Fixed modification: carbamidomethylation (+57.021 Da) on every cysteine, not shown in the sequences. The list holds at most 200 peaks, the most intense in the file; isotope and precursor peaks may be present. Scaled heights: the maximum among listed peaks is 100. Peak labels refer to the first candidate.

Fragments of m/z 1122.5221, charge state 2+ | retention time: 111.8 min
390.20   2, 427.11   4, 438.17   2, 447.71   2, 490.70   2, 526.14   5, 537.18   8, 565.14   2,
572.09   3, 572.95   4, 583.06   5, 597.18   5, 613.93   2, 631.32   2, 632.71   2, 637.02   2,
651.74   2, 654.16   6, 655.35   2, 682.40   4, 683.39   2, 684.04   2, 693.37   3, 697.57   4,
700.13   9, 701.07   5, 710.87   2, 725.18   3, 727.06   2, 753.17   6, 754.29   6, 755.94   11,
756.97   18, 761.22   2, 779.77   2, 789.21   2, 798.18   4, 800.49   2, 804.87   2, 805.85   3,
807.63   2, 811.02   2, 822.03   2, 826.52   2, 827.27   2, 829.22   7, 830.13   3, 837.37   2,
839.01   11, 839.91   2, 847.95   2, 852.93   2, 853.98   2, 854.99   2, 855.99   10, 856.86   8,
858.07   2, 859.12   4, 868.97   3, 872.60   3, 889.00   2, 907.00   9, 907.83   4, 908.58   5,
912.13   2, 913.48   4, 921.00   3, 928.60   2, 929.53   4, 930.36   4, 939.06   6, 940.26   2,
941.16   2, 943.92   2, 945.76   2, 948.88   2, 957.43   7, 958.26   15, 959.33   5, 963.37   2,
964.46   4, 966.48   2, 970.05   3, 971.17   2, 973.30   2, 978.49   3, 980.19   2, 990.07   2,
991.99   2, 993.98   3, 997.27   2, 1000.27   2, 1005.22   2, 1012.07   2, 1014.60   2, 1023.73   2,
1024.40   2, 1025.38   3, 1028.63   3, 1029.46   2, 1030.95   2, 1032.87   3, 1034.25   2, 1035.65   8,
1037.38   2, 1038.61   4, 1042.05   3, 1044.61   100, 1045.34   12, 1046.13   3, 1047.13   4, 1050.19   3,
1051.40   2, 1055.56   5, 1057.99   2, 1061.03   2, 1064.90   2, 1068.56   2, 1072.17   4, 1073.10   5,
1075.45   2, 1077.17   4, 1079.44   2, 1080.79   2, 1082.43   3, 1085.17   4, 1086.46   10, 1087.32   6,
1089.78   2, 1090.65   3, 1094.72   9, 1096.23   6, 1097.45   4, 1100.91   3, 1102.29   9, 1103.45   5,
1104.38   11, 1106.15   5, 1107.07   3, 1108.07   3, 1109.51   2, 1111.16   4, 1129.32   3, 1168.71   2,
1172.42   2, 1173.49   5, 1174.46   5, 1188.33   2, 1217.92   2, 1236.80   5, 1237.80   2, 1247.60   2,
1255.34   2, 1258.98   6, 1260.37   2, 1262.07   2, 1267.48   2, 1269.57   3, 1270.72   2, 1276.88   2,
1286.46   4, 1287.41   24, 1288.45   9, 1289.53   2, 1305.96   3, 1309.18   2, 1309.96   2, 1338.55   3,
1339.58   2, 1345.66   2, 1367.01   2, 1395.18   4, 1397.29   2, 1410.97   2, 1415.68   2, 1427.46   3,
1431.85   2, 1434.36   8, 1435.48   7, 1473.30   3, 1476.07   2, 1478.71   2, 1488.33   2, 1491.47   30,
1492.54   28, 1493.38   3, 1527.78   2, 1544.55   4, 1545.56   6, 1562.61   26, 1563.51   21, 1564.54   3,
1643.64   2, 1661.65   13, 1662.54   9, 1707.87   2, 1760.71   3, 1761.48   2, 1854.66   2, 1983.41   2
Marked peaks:
390.20  y3
537.18  y4
565.14  b6-H2O
583.06  b6
654.16  a7
700.13  y5
701.07  y5 13C
725.18  a8
753.17  b8
829.22  y6
830.13  y6 13C
957.43  b10
958.26  y7
959.33  y7 13C
1044.61  y18++
1172.42  y9
1173.49  b12
1174.46  b12 13C
1286.46  b13
1287.41  y10
1288.45  y10 13C
1434.36  y11
1435.48  y11 13C
1491.47  y12
1492.54  y12 13C
1545.56  y13-NH3
1562.61  y13
1563.51  y13 13C
1661.65  y14
1662.54  y14 13C
1760.71  y15
1854.66  b17
Rank 1: GVPDDVVAGFDTLEEYFQSR (prob. 99%)
Mods: none
Chemical formula: C100H146N24O35
Bond coverage: 14 of 19
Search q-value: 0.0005
Measured neutral mass: 2243.030 Da
Order not shown by the fragments: G1-V2, P3-D5, Q18-R20

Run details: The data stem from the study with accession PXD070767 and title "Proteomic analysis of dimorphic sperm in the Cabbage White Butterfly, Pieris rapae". The sample was prepared from Pieris rapae rapae. Sample details: health: wild-caught adult male. Protein digestion was performed with trypsin. The fragmentation method was CID, and the measurements were made on Orbitrap Fusion Lumos. Fragment masses are of low resolution, good to about 0.5 m/z.